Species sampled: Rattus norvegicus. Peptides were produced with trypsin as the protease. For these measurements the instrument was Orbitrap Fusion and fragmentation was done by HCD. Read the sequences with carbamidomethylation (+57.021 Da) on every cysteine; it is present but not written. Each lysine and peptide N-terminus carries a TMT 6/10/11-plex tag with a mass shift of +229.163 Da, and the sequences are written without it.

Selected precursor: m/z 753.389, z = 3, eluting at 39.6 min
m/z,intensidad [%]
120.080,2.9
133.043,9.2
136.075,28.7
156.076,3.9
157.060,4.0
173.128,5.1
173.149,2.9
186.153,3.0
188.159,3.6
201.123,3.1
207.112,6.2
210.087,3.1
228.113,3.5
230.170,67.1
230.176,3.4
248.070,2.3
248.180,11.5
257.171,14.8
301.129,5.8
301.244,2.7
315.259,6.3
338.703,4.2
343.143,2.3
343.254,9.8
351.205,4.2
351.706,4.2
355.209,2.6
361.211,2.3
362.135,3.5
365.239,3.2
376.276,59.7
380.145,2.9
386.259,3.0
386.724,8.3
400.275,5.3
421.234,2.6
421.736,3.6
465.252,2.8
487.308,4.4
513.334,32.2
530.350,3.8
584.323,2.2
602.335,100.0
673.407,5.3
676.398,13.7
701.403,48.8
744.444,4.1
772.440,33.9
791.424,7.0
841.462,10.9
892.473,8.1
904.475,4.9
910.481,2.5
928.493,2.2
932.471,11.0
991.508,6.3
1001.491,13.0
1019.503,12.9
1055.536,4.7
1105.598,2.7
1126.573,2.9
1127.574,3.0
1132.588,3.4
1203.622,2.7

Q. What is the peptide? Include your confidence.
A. LGSDVACSLAYTDYHK
Match probability: 0.99

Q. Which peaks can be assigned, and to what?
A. 376.276 y1; 513.334 y2; 257.171 y2 2+; 676.398 y3; 338.703 y3 2+; 791.424 y4; 892.473 y5; 1055.536 y6; 1126.573 y7; 343.254 b1; 400.275 b2; 487.308 b3; 602.335 b4; 701.403 b5; 772.440 b6; 932.471 b7; 1019.503 b8; 1132.588 b9; 1203.622 b10; 584.323 b4-H2O; 1001.491 b8-H2O; 315.259 a1; 673.407 a5; 744.444 a6; 904.475 a7; 991.508 a8; 173.128 internal SL-CO; 201.123 internal SL; 248.070 internal CS; 301.129 internal YH; 362.135 internal YTD-H2O; 380.145 internal YTD; 133.043 imm C(cam); 136.075 imm Y; 230.170 intact tag; 1127.574 y7 isotope

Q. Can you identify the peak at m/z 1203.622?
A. m/z 1203.622 is assigned as b10, that is, the first 10 residues (LGSDVACSLA), charge 1+.

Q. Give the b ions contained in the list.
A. b1, b2, b3, b4, b5, b6, b7, b8, b9 and b10.